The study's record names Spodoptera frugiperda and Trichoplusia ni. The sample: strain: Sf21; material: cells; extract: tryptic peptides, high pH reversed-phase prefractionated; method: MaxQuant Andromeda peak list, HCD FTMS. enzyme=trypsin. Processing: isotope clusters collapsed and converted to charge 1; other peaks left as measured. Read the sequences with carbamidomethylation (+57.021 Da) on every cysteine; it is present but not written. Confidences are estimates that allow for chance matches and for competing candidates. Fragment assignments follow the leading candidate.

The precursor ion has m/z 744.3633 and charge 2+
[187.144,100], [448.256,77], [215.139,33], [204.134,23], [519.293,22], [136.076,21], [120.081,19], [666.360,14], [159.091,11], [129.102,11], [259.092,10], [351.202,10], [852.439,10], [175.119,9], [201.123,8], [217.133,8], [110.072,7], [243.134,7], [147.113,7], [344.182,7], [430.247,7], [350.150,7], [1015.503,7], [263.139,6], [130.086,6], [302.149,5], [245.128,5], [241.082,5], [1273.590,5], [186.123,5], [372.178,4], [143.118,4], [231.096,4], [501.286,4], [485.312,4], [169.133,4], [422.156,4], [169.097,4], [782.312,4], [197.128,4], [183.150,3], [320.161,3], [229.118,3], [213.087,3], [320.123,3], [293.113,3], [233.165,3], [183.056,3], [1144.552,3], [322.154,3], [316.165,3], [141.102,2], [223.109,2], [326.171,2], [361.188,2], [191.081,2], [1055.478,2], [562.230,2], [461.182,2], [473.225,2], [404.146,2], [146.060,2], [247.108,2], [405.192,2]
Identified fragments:
* 147.11 = y1
* 204.13 = y2
* 351.20 = y3
* 448.26 = y4
* 519.29 = y5
* 666.36 = y6
* 852.44 = y7
* 1015.50 = y8
* 1144.55 = y9
* 1273.59 = y10
* 215.14 = b2
* 344.18 = b3
* 473.23 = b4
* 129.10 = y1-H2O
* 130.09 = y1-NH3
* 186.12 = y2-H2O
* 430.25 = y4-H2O
* 197.13 = b2-H2O
* 326.17 = b3-H2O
* 187.14 = a2
* 141.10 = int AP-CO
* 169.10 = int AP
* 217.13 = int PF-CO
* 231.10 = int EE-CO
* 241.08 = int EE-H2O
* 243.13 = int LE
* 245.13 = int PF
* 259.09 = int EE
* 293.11 = int EY
* 302.15 = int PFG
* 316.17 = int FAP
* 322.15 = int YW-CO
* 350.15 = int YW
* 372.18 = int LEE
* 404.15 = int EEY-H2O
* 405.19 = int WFA
* 422.16 = int EEY
* 120.08 = imm F
* 136.08 = imm Y
* 159.09 = imm W
Peptide: TLEEYWFAPFGK 99%
PTMs: none
Formula: C74H98N14O19
Calculated monoisotopic mass: 1486.7133 Da
Precursor error: -0.8 ppm
Bonds covered: 10 of 11
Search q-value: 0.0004
Observed mass: 1486.712 Da